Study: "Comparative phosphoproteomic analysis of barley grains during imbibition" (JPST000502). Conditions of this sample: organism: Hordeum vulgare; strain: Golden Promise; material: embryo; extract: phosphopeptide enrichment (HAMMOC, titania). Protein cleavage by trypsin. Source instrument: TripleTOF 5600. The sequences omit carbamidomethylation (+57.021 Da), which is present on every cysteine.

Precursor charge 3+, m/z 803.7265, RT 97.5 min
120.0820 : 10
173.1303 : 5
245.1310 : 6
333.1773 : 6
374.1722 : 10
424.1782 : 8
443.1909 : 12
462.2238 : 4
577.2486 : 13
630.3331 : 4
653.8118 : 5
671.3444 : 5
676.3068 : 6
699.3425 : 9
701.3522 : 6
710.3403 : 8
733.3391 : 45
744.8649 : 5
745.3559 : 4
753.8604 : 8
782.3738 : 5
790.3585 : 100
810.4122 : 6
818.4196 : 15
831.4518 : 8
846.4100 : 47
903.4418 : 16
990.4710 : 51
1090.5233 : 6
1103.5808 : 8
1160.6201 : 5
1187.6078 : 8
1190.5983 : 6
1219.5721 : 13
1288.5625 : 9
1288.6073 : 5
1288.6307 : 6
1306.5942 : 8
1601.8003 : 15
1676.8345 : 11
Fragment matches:
676.31,y6+
733.34,y7+ +G
790.36,y8+ +G
903.44,y9+ +L
990.47,y10+ +S
1190.60,y12+ +SI
782.37,y15++ +PFE
699.34,b7+
846.41,b8+ +F
1090.52,b10+ +PF
1219.57,b11+ +E
1306.59,b12+ +S
653.81,b12++
710.34,b13++ +I
753.86,b14++ +S
810.41,b15++ +L
1676.83,b16+ +G
1288.61,b12-H2O+
701.35,b13-H2O++
744.86,b14-H2O++
745.36,b14-NH3++
1601.80,b15-H2O+
671.34,a7+
818.42,a8+
374.17,internal-PFE
120.08,Imm-F
What it could be:
#1 TDRAPSAFPFESISLGGADEDVK (prob. 90%)
Modifications: none
Molecular formula: C105H161N27O38
Precursor error: +3.4 ppm
Bonds covered: 10 of 22
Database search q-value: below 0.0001
Neutral mass: 2408.158 Da
Stretches of unproven order: T1-A7, P9-F10, A18-K23